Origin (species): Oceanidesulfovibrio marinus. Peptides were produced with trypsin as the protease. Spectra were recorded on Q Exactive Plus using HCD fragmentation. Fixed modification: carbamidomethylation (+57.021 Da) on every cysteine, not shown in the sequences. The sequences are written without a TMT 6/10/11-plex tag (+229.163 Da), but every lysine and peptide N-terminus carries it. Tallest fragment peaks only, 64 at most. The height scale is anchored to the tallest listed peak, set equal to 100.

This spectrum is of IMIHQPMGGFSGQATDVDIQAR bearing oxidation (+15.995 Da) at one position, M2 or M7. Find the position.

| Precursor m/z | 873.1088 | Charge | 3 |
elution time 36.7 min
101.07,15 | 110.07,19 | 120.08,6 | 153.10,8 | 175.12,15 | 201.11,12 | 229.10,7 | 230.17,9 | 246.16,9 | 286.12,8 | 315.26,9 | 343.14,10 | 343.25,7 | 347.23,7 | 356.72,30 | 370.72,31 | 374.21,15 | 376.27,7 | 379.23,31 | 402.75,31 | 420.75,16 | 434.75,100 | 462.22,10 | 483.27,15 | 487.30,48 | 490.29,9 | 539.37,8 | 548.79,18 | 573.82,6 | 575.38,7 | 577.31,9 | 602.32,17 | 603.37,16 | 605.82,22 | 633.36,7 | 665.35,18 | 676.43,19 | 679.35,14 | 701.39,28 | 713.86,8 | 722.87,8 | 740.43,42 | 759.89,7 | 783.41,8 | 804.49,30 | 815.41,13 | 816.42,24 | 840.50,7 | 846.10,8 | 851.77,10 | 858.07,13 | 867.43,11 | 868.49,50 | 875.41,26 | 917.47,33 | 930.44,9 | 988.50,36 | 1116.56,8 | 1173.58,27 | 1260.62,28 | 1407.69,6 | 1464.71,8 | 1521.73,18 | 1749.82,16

M2 is the modified position, so the peptide reads IM[+15.9949]IHQPMGGFSGQATDVDIQAR. Ion(s) b5^2+ at 434.75, b4 at 740.43 and b5 at 868.49: match for M2, no match for M7.

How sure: 99%
Matched peaks:
175.12,y1
246.16,y2
374.21,y3
487.30,y4
602.32,y5
701.39,y6
816.42,y7
917.47,y8
988.50,y9
1116.56,y10
1173.58,y11
1260.62,y12
1407.69,y13
1464.71,y14
1521.73,y15
1749.82,y17
875.41,y17^2+
343.25,b1
490.29,b2
603.37,b3
740.43,b4
370.72,b4^2+
868.49,b5
434.75,b5^2+
483.27,b6^2+
548.79,b7^2+
577.31,b8^2+
605.82,b9^2+
679.35,b10^2+
722.87,b11^2+
815.41,b13^2+
930.44,y18-H2O^2+
539.37,b3-CH4SO
676.43,b4-CH4SO
804.49,b5-CH4SO
713.86,b11-H2O^2+
315.26,a1
575.38,a3
840.50,a5
851.77,prec-CH4SO^3+
867.43,prec-NH3^3+
201.11,PM-CO internal
229.10,PM internal
286.12,PMG internal
343.14,PMGG internal
101.07,immonium Q
110.07,immonium H
120.08,immonium F
230.17,tag ion